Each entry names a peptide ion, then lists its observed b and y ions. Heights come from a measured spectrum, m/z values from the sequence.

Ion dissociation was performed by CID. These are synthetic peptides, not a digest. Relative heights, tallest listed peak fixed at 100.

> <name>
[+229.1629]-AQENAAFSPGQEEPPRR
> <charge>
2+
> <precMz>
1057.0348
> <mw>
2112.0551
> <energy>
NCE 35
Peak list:
MZ 331.220 height 1 ion y2,
MZ 429.266 height 6 ion b2,
MZ 525.326 height 55 ion y4,
MZ 558.308 height 12 ion b3,
MZ 576.791 height 1 ion y10(2+),
MZ 654.368 height 9 ion y5,
MZ 672.351 height 12 ion b4,
MZ 743.389 height 12 ion b5,
MZ 778.384 height 11 ion y14(2+),
MZ 783.411 height 1 ion y6,
MZ 814.426 height 20 ion b6,
MZ 906.935 height 1 ion y16(2+),
MZ 911.469 height 1 ion y7,
MZ 961.494 height 30 ion b7,
MZ 968.491 height 2 ion y8,
MZ 969.979 height 26 ion b16(2+),
MZ 1065.544 height 4 ion y9,
MZ 1145.579 height 2 ion b9,
MZ 1152.576 height 6 ion y10,
MZ 1202.600 height 3 ion b10,
MZ 1299.644 height 3 ion y11,
MZ 1330.659 height 6 ion b11,
MZ 1370.681 height 4 ion y12,
MZ 1441.718 height 5 ion y13,
MZ 1459.702 height 29 ion b12,
MZ 1555.761 height 11 ion y14,
MZ 1588.744 height 100 ion b13,
MZ 1938.951 height 27 ion b16

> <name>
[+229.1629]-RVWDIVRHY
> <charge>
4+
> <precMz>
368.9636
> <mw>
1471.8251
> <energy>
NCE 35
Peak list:
MZ 182.081 height 17 ion y1,
MZ 193.639 height 2 ion b1(2+),
MZ 229.803 height 1 ion y5(3+),
MZ 287.658 height 2 ion y4(2+),
MZ 319.140 height 3 ion y2,
MZ 336.213 height 1 ion b3(2+),
MZ 344.200 height 51 ion y5(2+),
MZ 386.271 height 28 ion b1,
MZ 393.727 height 75 ion b4(2+),
MZ 431.258 height 100 ion b8(3+),
MZ 450.269 height 19 ion b5(2+),
MZ 475.241 height 11 ion y3,
MZ 494.754 height 3 ion y7(2+),
MZ 499.803 height 4 ion b6(2+),
MZ 574.310 height 6 ion y4,
MZ 577.853 height 43 ion b7(2+),
MZ 786.446 height 1 ion b4

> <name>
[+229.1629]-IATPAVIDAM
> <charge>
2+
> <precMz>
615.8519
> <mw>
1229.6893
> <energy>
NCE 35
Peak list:
MZ 221.095 height 5 ion y2,
MZ 336.122 height 14 ion y3,
MZ 414.291 height 5 ion b2,
MZ 449.206 height 47 ion y4,
MZ 515.339 height 30 ion b3,
MZ 548.275 height 9 ion y5,
MZ 683.429 height 16 ion b5,
MZ 716.365 height 12 ion y7,
MZ 782.497 height 100 ion b6,
MZ 817.412 height 5 ion y8,
MZ 888.450 height 2 ion y9,
MZ 895.581 height 47 ion b7,
MZ 1010.608 height 14 ion b8,
MZ 1081.646 height 2 ion b9

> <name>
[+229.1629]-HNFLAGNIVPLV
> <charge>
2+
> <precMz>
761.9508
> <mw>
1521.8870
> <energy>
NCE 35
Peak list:
MZ 231.170 height 2 ion y2,
MZ 328.223 height 27 ion y3,
MZ 367.229 height 1 ion b1,
MZ 427.292 height 5 ion y4,
MZ 492.267 height 14 ion b7(2+),
MZ 548.809 height 36 ion b8(2+),
MZ 598.343 height 34 ion b9(2+),
MZ 628.340 height 4 ion b3,
MZ 646.869 height 18 ion b10(2+),
MZ 654.419 height 11 ion y6,
MZ 703.411 height 58 ion b11(2+),
MZ 741.424 height 4 ion b4,
MZ 782.477 height 1 ion y8,
MZ 812.462 height 4 ion b5,
MZ 869.483 height 3 ion b6,
MZ 983.526 height 6 ion b7,
MZ 1096.610 height 11 ion b8,
MZ 1156.672 height 2 ion y11,
MZ 1195.678 height 100 ion b9,
MZ 1292.731 height 2 ion b10

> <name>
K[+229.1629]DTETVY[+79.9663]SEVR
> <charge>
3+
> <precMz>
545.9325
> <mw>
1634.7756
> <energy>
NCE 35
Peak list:
MZ 175.119 height 17 ion y1,
MZ 202.119 height 1 ion y3(2+),
MZ 245.635 height 11 ion y4(2+),
MZ 274.187 height 25 ion y2,
MZ 287.674 height 2 ion b3(2+),
MZ 352.195 height 6 ion b4(2+),
MZ 367.149 height 4 ion y5(2+),
MZ 402.719 height 16 ion b5(2+),
MZ 403.230 height 18 ion y3,
MZ 416.684 height 31 ion y6(2+),
MZ 452.253 height 80 ion b6(2+),
MZ 467.208 height 61 ion y7(2+),
MZ 473.292 height 35 ion b2,
MZ 490.262 height 38 ion y4,
MZ 531.729 height 51 ion y8(2+),
MZ 573.768 height 33 ion b7(2+),
MZ 574.340 height 22 ion b3,
MZ 582.253 height 4 ion y9(2+),
MZ 617.284 height 20 ion b8(2+),
MZ 639.766 height 14 ion y10(2+),
MZ 681.805 height 11 ion b9(2+),
MZ 703.382 height 38 ion b4,
MZ 731.339 height 31 ion b10(2+),
MZ 733.292 height 100 ion y5,
MZ 804.430 height 8 ion b5,
MZ 832.360 height 16 ion y6,
MZ 933.408 height 16 ion y7

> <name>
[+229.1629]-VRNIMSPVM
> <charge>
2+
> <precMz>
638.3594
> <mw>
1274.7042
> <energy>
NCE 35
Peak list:
MZ 249.127 height 3 ion y2,
MZ 329.239 height 4 ion b1,
MZ 346.180 height 12 ion y3,
MZ 356.737 height 3 ion b4(2+),
MZ 422.257 height 9 ion b5(2+),
MZ 433.212 height 8 ion y4,
MZ 465.773 height 23 ion b6(2+),
MZ 474.244 height 1 ion y8(2+),
MZ 485.340 height 4 ion b2,
MZ 514.300 height 41 ion b7(2+),
MZ 564.252 height 100 ion y5,
MZ 599.383 height 4 ion b3,
MZ 712.467 height 5 ion b4,
MZ 843.507 height 22 ion b5,
MZ 930.539 height 36 ion b6,
MZ 947.480 height 7 ion y8,
MZ 1126.660 height 7 ion b8

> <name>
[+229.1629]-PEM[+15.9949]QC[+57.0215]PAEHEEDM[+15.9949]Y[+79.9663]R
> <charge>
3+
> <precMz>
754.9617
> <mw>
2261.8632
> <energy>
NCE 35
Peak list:
MZ 418.149 height 2 ion y2,
MZ 456.266 height 13 ion b2,
MZ 538.181 height 28 ion y7(2+),
MZ 565.184 height 22 ion y3,
MZ 602.702 height 3 ion y8(2+),
MZ 603.301 height 7 ion b3,
MZ 638.221 height 5 ion y9(2+),
MZ 663.294 height 28 ion b9(2+),
MZ 680.211 height 15 ion y4,
MZ 686.747 height 23 ion y10(2+),
MZ 727.816 height 100 ion b10(2+),
MZ 731.360 height 10 ion b4,
MZ 766.763 height 1 ion y11(2+),
MZ 792.337 height 19 ion b11(2+),
MZ 809.254 height 12 ion y5,
MZ 849.850 height 44 ion b12(2+),
MZ 891.390 height 33 ion b5,
MZ 904.310 height 6 ion y13(2+),
MZ 923.368 height 5 ion b13(2+),
MZ 938.296 height 12 ion y6,
MZ 968.831 height 2 ion y14(2+),
MZ 1044.883 height 5 ion b14(2+),
MZ 1059.480 height 10 ion b7,
MZ 1075.355 height 18 ion y7,
MZ 1188.523 height 22 ion b8,
MZ 1204.398 height 2 ion y8,
MZ 1275.435 height 2 ion y9,
MZ 1372.488 height 6 ion y10

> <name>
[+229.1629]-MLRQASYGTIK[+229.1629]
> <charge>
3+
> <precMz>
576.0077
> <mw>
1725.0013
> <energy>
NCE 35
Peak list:
MZ 188.642 height 4 ion y1(2+),
MZ 245.184 height 3 ion y2(2+),
MZ 295.707 height 2 ion y3(2+),
MZ 315.702 height 27 ion b3(2+),
MZ 324.218 height 4 ion y4(2+),
MZ 361.211 height 12 ion b1,
MZ 376.276 height 100 ion y1,
MZ 379.731 height 9 ion b4(2+),
MZ 405.750 height 3 ion y5(2+),
MZ 415.249 height 9 ion b5(2+),
MZ 458.765 height 16 ion b6(2+),
MZ 474.295 height 22 ion b2,
MZ 484.784 height 3 ion y7(2+),
MZ 489.360 height 53 ion y2,
MZ 540.297 height 34 ion b7(2+),
MZ 548.814 height 10 ion y8(2+),
MZ 568.808 height 13 ion b8(2+),
MZ 590.407 height 26 ion y3,
MZ 619.332 height 39 ion b9(2+),
MZ 626.864 height 17 ion y9(2+),
MZ 630.396 height 12 ion b3,
MZ 647.429 height 69 ion y4,
MZ 675.874 height 38 ion b10(2+),
MZ 683.406 height 30 ion y10(2+),
MZ 758.454 height 3 ion b4,
MZ 810.492 height 19 ion y5,
MZ 829.492 height 3 ion b5,
MZ 897.524 height 13 ion y6,
MZ 916.524 height 5 ion b6,
MZ 968.561 height 9 ion y7,
MZ 1079.587 height 4 ion b7,
MZ 1096.620 height 4 ion y8,
MZ 1136.608 height 2 ion b8,
MZ 1237.656 height 3 ion b9,
MZ 1350.740 height 5 ion b10

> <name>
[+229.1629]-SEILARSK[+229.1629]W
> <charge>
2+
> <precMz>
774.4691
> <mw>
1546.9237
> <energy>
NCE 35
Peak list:
MZ 317.202 height 3 ion b1,
MZ 446.245 height 16 ion b2,
MZ 450.279 height 3 ion b6(2+),
MZ 493.795 height 1 ion b7(2+),
MZ 495.308 height 1 ion y6(2+),
MZ 551.850 height 18 ion y7(2+),
MZ 559.329 height 10 ion b3,
MZ 562.355 height 5 ion y2,
MZ 616.372 height 3 ion y8(2+),
MZ 649.387 height 14 ion y3,
MZ 672.413 height 100 ion b4,
MZ 743.450 height 18 ion b5,
MZ 805.488 height 3 ion y4,
MZ 876.525 height 7 ion y5,
MZ 899.551 height 6 ion b6,
MZ 986.583 height 3 ion b7,
MZ 989.609 height 7 ion y6,
MZ 1102.693 height 9 ion y7,
MZ 1231.736 height 4 ion y8

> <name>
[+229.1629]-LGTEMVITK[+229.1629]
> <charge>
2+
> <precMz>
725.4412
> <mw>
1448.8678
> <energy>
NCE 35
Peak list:
MZ 343.254 height 32 ion b1,
MZ 345.242 height 4 ion y4(2+),
MZ 376.276 height 100 ion y1,
MZ 400.276 height 25 ion b2,
MZ 475.283 height 15 ion y6(2+),
MZ 477.323 height 68 ion y2,
MZ 501.323 height 22 ion b3,
MZ 525.807 height 2 ion y7(2+),
MZ 554.318 height 6 ion y8(2+),
MZ 590.407 height 91 ion y3,
MZ 630.366 height 86 ion b4,
MZ 689.476 height 84 ion y4,
MZ 761.406 height 59 ion b5,
MZ 820.516 height 71 ion y5,
MZ 860.475 height 92 ion b6,
MZ 949.559 height 28 ion y6,
MZ 973.559 height 56 ion b7,
MZ 1050.607 height 15 ion y7,
MZ 1074.607 height 69 ion b8,
MZ 1107.628 height 87 ion y8

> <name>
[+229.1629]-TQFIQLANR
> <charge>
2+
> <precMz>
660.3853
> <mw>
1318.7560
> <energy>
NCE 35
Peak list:
MZ 289.162 height 7 ion y2,
MZ 331.218 height 26 ion b1,
MZ 360.199 height 26 ion y3,
MZ 431.251 height 4 ion y7(2+),
MZ 459.276 height 39 ion b2,
MZ 473.283 height 23 ion y4,
MZ 601.342 height 30 ion y5,
MZ 606.345 height 76 ion b3,
MZ 714.426 height 39 ion y6,
MZ 719.429 height 58 ion b4,
MZ 847.488 height 100 ion b5,
MZ 861.494 height 47 ion y7,
MZ 960.572 height 54 ion b6,
MZ 989.553 height 57 ion y8,
MZ 1031.609 height 52 ion b7,
MZ 1145.652 height 43 ion b8

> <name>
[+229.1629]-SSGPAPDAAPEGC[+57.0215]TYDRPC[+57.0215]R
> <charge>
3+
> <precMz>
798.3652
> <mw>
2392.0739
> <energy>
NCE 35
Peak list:
MZ 294.655 height 29 ion y4(2+),
MZ 317.202 height 2 ion b1,
MZ 404.234 height 3 ion b2,
MZ 432.202 height 12 ion y3,
MZ 433.701 height 4 ion y6(2+),
MZ 461.256 height 5 ion b3,
MZ 484.224 height 1 ion y7(2+),
MZ 558.308 height 1 ion b4,
MZ 588.303 height 10 ion y4,
MZ 592.750 height 26 ion y9(2+),
MZ 629.346 height 19 ion b5,
MZ 705.798 height 13 ion y11(2+),
MZ 741.317 height 4 ion y12(2+),
MZ 776.835 height 100 ion y13(2+),
MZ 834.349 height 1 ion y14(2+),
MZ 841.425 height 48 ion b7,
MZ 882.875 height 6 ion y15(2+),
MZ 912.462 height 7 ion b8,
MZ 918.394 height 1 ion y16(2+),
MZ 966.920 height 5 ion y17(2+),
MZ 967.441 height 8 ion y7,
MZ 981.447 height 9 ion b17(2+),
MZ 983.500 height 17 ion b9,
MZ 995.431 height 6 ion y18(2+),
MZ 1029.973 height 2 ion b18(2+),
MZ 1038.947 height 9 ion y19(2+),
MZ 1109.988 height 5 ion b19(2+),
MZ 1209.595 height 7 ion b11,
MZ 1410.589 height 1 ion y11,
MZ 1805.785 height 9 ion b16

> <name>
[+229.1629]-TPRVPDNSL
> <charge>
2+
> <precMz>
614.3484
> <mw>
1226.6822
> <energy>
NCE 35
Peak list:
MZ 331.218 height 8 ion b1,
MZ 342.224 height 1 ion b4(2+),
MZ 390.750 height 1 ion b5(2+),
MZ 448.204 height 100 ion y4,
MZ 505.285 height 5 ion b7(2+),
MZ 545.257 height 7 ion y5,
MZ 548.801 height 12 ion b8(2+),
MZ 584.372 height 4 ion b3,
MZ 644.325 height 2 ion y6,
MZ 683.440 height 3 ion b4,
MZ 897.479 height 16 ion y8